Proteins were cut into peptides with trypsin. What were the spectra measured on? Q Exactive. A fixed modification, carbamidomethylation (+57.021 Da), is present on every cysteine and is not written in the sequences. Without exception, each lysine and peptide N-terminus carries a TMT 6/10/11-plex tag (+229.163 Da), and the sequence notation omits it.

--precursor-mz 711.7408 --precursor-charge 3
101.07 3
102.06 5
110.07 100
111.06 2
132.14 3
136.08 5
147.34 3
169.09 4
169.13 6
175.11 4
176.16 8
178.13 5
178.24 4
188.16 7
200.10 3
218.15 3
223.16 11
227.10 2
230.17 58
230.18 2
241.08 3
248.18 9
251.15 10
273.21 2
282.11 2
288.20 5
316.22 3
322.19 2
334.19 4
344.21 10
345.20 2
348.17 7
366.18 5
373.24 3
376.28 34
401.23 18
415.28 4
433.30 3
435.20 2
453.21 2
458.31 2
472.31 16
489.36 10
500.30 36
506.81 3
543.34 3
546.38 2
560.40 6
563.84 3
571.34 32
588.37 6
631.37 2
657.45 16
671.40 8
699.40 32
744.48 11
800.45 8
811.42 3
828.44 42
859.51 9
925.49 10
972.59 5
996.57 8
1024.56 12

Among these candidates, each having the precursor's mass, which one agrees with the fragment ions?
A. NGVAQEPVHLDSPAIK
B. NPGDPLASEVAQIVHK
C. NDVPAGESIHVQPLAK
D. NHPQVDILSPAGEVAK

NGVAQEPVHLDSPAIK, listed as A. In terms of matched b and y ions, the counts are 15 for A, 2 for B, 4 for C and 3 for D.

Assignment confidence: 99%
Peak annotations: {"110.07": "imm. H", "230.17": "cleaved tag", "828.44": "b6", "500.30": "b3", "376.28": "y1", "699.40": "b5", "571.34": "b4", "401.23": "b2", "657.45": "y4", "472.31": "a3", "1024.56": "b8", "744.48": "y5", "223.16": "internal HL-CO", "489.36": "y2", "925.49": "b7", "344.21": "b1", "251.15": "internal HL", "859.51": "y6", "800.45": "a6", "996.57": "a8", "671.40": "a5", "560.40": "y3", "102.06": "imm. E", "972.59": "y7", "366.18": "internal HLD", "334.19": "internal PVH", "811.42": "b6-NH3", "200.10": "internal AQ", "373.24": "a2", "543.34": "a4", "316.22": "a1", "227.10": "internal EP", "453.21": "internal HLDS"}